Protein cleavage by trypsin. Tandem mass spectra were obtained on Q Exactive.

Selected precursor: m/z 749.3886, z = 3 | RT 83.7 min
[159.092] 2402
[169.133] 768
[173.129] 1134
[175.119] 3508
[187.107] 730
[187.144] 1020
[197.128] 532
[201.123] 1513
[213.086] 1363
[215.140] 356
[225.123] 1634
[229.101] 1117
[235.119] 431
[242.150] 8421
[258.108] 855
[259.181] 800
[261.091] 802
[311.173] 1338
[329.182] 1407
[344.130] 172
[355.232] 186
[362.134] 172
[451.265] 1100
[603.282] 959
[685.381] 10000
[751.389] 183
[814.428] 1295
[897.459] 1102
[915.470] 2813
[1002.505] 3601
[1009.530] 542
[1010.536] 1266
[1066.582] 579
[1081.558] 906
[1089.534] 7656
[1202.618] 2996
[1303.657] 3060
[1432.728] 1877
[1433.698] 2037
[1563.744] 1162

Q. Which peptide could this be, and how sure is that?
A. LQLQSLMETLSSTEPHYIR
Reliability: 0.99

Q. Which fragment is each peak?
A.
175.119 → y1
451.265 → y3
685.381 → y5
814.428 → y6
915.470 → y7
1002.505 → y8
1089.534 → y9
1202.618 → y10
1303.657 → y11
1563.744 → y13
242.150 → b2
355.232 → b3
1432.728 → b13
897.459 → y7-H2O
225.123 → b2-NH3
173.129 → SL-CO internal
187.144 → TL-CO internal
197.128 → TL-H2O internal
201.123 → SL internal
215.140 → TL internal
235.119 → PH internal
261.091 → ME internal
311.173 → LQS-H2O internal
329.182 → LQS internal

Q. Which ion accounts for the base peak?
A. You are looking at y5 at m/z 685.381, which corresponds to the last 5 residues (PHYIR), charge 1+.

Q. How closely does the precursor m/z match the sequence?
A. The error is +1.2 ppm relative to the theoretical m/z of 749.3877.

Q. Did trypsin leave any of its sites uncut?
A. Count: 0.

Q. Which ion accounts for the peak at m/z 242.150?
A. m/z 242.150 corresponds to b2, i.e. the first 2 residues (LQ), charge 1+.